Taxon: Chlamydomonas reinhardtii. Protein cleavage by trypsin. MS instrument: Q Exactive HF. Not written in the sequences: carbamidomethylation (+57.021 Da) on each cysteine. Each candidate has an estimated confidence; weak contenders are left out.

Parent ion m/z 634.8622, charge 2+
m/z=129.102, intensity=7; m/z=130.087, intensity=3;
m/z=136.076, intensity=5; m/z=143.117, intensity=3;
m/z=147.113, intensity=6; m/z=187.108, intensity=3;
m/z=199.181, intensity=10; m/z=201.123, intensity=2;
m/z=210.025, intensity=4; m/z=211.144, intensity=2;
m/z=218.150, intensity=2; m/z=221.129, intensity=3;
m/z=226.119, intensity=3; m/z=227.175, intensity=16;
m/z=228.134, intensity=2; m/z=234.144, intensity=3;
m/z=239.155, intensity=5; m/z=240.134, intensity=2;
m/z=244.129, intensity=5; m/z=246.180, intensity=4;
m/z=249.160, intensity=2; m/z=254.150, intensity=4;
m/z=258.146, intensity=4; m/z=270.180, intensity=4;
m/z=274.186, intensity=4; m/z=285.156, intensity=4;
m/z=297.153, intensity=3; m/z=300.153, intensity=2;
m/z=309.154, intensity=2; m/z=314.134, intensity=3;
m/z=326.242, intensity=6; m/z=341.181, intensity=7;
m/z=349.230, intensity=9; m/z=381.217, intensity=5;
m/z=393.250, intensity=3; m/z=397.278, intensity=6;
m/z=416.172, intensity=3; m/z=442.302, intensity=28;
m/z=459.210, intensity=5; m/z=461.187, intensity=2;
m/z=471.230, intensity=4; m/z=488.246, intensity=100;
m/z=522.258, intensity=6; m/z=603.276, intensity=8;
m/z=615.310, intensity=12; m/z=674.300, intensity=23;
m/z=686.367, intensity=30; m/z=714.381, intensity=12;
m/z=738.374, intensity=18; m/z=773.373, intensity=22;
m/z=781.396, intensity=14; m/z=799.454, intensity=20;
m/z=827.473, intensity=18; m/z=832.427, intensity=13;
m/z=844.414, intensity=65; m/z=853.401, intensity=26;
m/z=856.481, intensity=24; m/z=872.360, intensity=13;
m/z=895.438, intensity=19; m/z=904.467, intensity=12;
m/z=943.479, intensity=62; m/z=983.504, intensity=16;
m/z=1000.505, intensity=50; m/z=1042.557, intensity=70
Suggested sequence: LLVVAVADPSER - very high, 99%
Monoisotopic mass: 1267.7136 Da; Error: -3.0 ppm; Share of listed intensity explained: 46%; Backbone bonds with an ion: 7 of 11; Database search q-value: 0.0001; Neutral mass: 1267.710 Da
Annotation: 199.181 = a2 | 227.175 = b2 | 270.180 = int VVA | 314.134 = int PSE | 326.242 = b3 | 488.246 = y4 | 603.276 = y5 | 674.300 = y6 | 773.373 = y7 | 844.414 = y8 | 943.479 = y9 | 1042.557 = y10